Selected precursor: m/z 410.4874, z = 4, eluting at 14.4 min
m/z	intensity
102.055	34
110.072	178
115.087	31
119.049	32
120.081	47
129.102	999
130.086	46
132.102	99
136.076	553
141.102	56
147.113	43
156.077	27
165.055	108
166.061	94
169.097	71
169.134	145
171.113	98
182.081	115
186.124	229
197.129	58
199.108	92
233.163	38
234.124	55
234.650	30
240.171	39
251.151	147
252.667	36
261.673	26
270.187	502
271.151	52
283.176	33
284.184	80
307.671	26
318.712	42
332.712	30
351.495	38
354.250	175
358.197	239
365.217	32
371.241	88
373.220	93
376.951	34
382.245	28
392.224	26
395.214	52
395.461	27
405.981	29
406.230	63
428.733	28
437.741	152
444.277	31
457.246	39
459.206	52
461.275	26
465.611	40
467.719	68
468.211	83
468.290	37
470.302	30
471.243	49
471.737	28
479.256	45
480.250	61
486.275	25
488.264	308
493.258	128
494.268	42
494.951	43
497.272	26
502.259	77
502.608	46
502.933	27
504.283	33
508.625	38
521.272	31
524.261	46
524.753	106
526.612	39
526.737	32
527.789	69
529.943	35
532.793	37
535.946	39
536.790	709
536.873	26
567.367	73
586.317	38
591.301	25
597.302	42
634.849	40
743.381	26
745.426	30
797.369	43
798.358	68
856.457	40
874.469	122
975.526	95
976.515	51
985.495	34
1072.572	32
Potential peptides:
* GKGKPVPTQ[+0.9840]GSRKGGAL (confident, 99%)
Modified residues: deamidation on Q9
Formula: C70H123N23O22
Explained intensity: 34%
Backbone bonds with an ion: 8 of 16
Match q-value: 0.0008
Protein: 2',3'-cyclic-nucleotide 3'-phosphodiesterase (CNP, P09543)
Location: 399-415
Neutral mass: 1637.920 Da
Residues whose order the peaks leave open: G1-K2, G3-K4, G10-A16
Annotation:
ion	m/z
y(1)	132.102
y(8)	745.426
y(8)^2	373.220
y(9)	874.469
y(9)^2	437.741
y(10)	975.526
y(10)^2	488.264
y(11)	1072.572
y(11)^2	536.790
y(11)^3	358.197
y(12)^2	586.317
y(13)^2	634.849
b(2)	186.124
b(4)	371.241
b(5)	468.290
b(5)^2	234.650
b(6)	567.367
b(6)^2	284.184
b(7)^2	332.712
y(9)-H2O	856.457
y(9)-H2O^2	428.733
y(10)-H2O^2	479.256
y(11)-H2O^2	527.789
b(2)-NH3	169.097
precursor-H2O^4	405.981
precursor-NH3^4	406.230
GKP internal	283.176
GKPV internal	382.245

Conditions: Sample source (organism): Homo sapiens. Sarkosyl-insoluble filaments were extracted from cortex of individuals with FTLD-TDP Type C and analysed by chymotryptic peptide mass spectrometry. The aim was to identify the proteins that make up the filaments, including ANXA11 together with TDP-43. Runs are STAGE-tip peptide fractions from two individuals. The sample: material: prefrontal cortex, sarkosyl-insoluble filament extract; clinical group: FTLD-TDP type C; extract: sarkosyl-insoluble, chymotrypsin digest; fraction: 4. Peptides were produced with chymotrypsin as the protease. Measured on Q Exactive Plus (HCD).